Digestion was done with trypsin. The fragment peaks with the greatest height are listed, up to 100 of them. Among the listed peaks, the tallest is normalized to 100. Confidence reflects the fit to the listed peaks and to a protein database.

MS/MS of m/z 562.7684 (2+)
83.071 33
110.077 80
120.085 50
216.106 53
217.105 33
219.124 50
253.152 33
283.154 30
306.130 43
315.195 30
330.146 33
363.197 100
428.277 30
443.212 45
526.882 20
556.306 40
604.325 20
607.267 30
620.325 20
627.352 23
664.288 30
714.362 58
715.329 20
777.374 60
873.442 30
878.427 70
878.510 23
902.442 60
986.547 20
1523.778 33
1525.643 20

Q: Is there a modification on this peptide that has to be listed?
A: Yes, this peptide has oxidation on M1.

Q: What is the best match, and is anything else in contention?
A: M[Oxidation]VTLGEDTSR (prob. 0.99)

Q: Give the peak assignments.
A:
363.197: y3
878.427: y8
777.374: y7
330.146: b3-H2O
664.288: y6
607.267: y5

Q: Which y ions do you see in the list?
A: y3, y5, y6, y7 and y8.

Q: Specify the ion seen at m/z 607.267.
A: It is y5 at m/z 607.267: the last 5 residues (EDTSR), charge 1+.

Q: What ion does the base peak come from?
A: Peak at m/z 363.197, assigned y3: the last 3 residues (TSR), charge 1+.